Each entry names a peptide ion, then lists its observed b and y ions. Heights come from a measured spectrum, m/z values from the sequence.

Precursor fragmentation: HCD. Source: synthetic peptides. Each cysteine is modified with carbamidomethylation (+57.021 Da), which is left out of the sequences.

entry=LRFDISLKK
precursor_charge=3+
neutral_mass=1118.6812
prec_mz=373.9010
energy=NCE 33
Ion m/z,Abundance,annotation
147.113,210,y1
238.166,30,y4(2+)
266.648,50,b4(2+)
270.192,120,b2
275.208,190,y2
294.708,20,y5(2+)
388.292,70,y3
417.261,50,b3
475.324,250,y4
532.288,999,b4
588.408,20,y5
645.372,50,b5
732.404,30,b6

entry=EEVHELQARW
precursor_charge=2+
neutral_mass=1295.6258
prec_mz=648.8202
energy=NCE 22
Ion m/z,Abundance,annotation
205.097,180,y1
259.092,280,b2
432.235,210,y3
470.243,999,y7(2+)
495.220,340,b4
519.778,819,y8(2+)
546.775,739,b9(2+)
560.294,340,y4
584.299,180,y9(2+)
624.262,320,b5
673.378,519,y5
737.346,140,b6
802.421,559,y6
939.480,430,y7
1038.548,120,y8

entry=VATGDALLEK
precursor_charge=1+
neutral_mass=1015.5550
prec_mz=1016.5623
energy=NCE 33
Ion m/z,Abundance,annotation
147.113,200,y1
329.182,589,b4
389.239,420,y3
444.209,60,b5
502.324,929,y4
515.246,999,b6
628.330,370,b7
688.388,440,y6
870.457,100,b9

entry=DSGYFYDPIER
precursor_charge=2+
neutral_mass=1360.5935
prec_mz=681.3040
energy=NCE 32
Ion m/z,Abundance,annotation
175.119,100,y1
203.066,60,b2
260.088,120,b3
304.162,30,y2
423.151,90,b4
514.298,999,y4
570.219,20,b5
629.325,200,y5
792.389,380,y6
939.457,470,y7
1102.520,40,y8
1159.542,50,y9

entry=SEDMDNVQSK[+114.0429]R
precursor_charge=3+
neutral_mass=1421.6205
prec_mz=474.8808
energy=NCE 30
Ion m/z,Abundance,annotation
175.119,180,y1
217.082,270,b2
332.109,200,b3
366.212,60,y5(2+)
417.257,90,y2
480.746,40,y7(2+)
504.289,649,y3
578.176,70,b5
632.347,999,y4
692.219,130,b6
731.416,150,y5
845.459,110,y6
960.486,150,y7

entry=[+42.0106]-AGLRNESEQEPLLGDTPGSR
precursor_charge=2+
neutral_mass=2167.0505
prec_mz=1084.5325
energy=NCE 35
Ion m/z,Abundance,annotation
175.119,120,y1
262.151,10,y2
284.160,60,b3
319.172,20,y3
416.225,210,y4
440.262,70,b4
517.273,999,y5
554.305,20,b5
578.765,20,b10(2+)
632.300,20,y6
683.347,90,b6
689.321,90,y7
770.379,20,b7
802.405,50,y8
899.422,130,b8
915.489,10,y9
942.956,10,y17(2+)
999.498,20,y18(2+)
1012.542,330,y10
1027.480,60,b9
1141.585,50,y11
1156.523,250,b10
1269.643,60,y12
1366.660,40,b12
1398.686,10,y13
1479.744,40,b13
1485.718,70,y14
1536.765,20,b14
1614.761,10,y15
1651.792,300,b15
1728.803,10,y16
1752.840,20,b16

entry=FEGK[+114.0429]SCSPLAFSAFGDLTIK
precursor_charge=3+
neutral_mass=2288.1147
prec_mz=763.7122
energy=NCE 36
Ion m/z,Abundance,annotation
147.113,320,y1
260.197,310,y2
277.118,529,b2
334.140,100,b3
361.245,509,y3
397.226,60,y7(2+)
455.690,40,b7(2+)
474.329,519,y4
576.278,150,b4
589.356,190,y5
646.377,809,y6
663.310,150,b5
690.382,40,y13(2+)
793.445,949,y7
823.340,70,b6
864.483,709,y8
910.372,300,b7
951.515,999,y9
1098.583,519,y10
1120.509,70,b9
1169.620,340,y11
1191.546,130,b10
1282.704,50,y12
1379.757,70,y13

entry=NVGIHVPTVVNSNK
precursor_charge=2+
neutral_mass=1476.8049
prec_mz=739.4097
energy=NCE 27
Ion m/z,Abundance,annotation
147.113,30,y1
214.119,150,b2
261.156,50,y2
271.140,200,b3
348.188,70,y3
384.224,60,b4
462.231,110,y4
521.283,290,b5
547.801,170,y10(2+)
561.299,60,y5
565.819,10,b11(2+)
604.343,40,y11(2+)
609.336,10,b12(2+)
620.352,559,b6
632.854,280,y12(2+)
660.367,20,y6
682.388,90,y13(2+)
761.415,20,y7
818.452,10,b8
858.468,999,y8
917.520,70,b9
957.536,250,y9
1016.589,90,b10
1094.595,340,y10
1130.632,50,b11
1207.679,10,y11
1217.664,30,b12
1264.701,70,y12
1331.707,30,b13